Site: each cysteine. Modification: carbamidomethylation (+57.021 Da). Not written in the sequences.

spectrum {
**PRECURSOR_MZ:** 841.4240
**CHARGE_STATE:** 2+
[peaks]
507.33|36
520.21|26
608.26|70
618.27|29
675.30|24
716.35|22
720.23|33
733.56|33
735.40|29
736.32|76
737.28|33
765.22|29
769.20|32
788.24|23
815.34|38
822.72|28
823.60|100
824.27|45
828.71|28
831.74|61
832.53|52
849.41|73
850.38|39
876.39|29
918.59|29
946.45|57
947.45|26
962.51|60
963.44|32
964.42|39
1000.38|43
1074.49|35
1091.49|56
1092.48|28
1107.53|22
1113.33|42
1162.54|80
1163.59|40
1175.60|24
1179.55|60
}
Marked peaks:
ion	m/z
y5	507.33
y6	608.26
y7	736.32
y8	849.41
y9	962.51
y10	1091.49
y11	1162.54
b5	520.21
b7	720.23
b9	946.45
b10	1074.49
b11	1175.60
b8-H2O	815.34
y7 13C	737.28
y8 13C	850.38
b9 13C	947.45
y9 13C	963.44
y10 13C	1092.48
y11 13C	1163.59
Proposed peptides:
1. YAADVAEIIQTSTSGR (90%)
Mods: none | Elemental formula: C71H116N20O27 | Calculated monoisotopic mass: 1680.8319 Da | Precursor error: +0.9 ppm | From protein: alanine--glyoxylate transaminase (KP509_14G080500, A0A8T2TGS2) | Organism: Ceratopteris richardii | Observed mass: 1680.833 Da | Residues the ladder does not order: Y1-V5, S12-R16

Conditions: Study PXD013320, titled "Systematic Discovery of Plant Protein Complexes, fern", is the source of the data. The sample was taken from Ceratopteris richardii. Sample conditions: run type: fraction series; material: frond extract; extract: native extract, size exclusion chromatography. The peptides come from proteins digested with trypsin. Acquisition was done on Orbitrap Fusion. The fragment scans are low resolution (about ±0.5 m/z).